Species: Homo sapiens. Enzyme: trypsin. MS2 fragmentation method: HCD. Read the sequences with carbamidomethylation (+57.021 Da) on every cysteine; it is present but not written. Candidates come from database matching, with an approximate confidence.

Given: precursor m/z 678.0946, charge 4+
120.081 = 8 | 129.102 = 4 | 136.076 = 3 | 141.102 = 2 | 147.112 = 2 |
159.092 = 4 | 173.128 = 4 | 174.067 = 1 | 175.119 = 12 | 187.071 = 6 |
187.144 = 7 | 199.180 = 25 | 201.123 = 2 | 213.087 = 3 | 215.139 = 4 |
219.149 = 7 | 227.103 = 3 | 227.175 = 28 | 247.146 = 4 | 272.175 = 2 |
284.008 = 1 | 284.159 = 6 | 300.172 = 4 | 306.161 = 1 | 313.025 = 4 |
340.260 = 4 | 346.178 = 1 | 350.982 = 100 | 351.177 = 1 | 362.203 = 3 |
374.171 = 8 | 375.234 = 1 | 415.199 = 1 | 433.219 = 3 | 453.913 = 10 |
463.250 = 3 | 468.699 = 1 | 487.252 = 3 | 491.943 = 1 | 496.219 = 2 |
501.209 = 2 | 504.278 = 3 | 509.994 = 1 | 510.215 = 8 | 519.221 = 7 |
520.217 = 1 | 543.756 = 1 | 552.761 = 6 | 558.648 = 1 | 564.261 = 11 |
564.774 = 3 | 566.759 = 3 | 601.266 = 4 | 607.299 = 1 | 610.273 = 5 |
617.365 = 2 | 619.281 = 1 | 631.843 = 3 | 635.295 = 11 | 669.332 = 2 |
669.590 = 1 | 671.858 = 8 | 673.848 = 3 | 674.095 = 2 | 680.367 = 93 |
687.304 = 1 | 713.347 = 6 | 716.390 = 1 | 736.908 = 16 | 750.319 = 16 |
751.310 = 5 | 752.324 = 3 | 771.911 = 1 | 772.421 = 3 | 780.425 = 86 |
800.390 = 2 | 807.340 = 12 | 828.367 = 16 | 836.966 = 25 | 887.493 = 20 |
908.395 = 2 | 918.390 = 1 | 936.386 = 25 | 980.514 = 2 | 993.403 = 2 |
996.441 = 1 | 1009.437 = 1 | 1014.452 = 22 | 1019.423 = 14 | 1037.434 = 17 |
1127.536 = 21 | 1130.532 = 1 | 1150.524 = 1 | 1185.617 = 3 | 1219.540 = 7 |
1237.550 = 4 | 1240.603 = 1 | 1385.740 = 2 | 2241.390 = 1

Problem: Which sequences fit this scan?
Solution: REFMADGETISLPGNREGFLWKR
ID confidence: 99%
Alternatives: none in contention

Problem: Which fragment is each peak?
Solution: [(120.08, "imm F"), (159.09, "imm W"), (173.13, "int IS-28"), (175.12, "y1"), (187.07, "int AD"), (187.14, "int TI-28"), (201.12, "int IS"), (215.14, "int TI"), (272.18, "int LW-28"), (300.17, "int LW"), (433.22, "b3"), (453.91, "y11^3+"), (468.70, "b8^2+"), (510.22, "b9-18^2+"), (519.22, "b9^2+"), (564.26, "b4"), (566.76, "b10-18^2+"), (607.30, "a5"), (610.27, "b11-18^2+"), (619.28, "b11^2+"), (631.84, "y10^2+"), (635.30, "b5"), (671.86, "y11-17^2+"), (680.37, "y11^2+"), (736.91, "y12^2+"), (750.32, "b6"), (771.91, "y13-17^2+"), (780.43, "y13^2+"), (807.34, "b7"), (836.97, "y14^2+"), (887.49, "y15^2+"), (908.40, "a8"), (936.39, "b8"), (980.51, "y17^2+"), (1009.44, "a9"), (1019.42, "b9-18"), (1037.43, "b9"), (1150.52, "b10"), (1219.54, "b11-18"), (1237.55, "b11")]

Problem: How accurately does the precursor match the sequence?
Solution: The theoretical value, m/z 678.0946, yields a relative error of 0.0 ppm.

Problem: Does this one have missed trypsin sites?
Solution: 3, after R1, R16 and K22.

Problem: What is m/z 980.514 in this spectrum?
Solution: The signal at m/z 980.514 is annotated y17^2+: the last 17 residues (GETISLPGNREGFLWKR), charge 2+.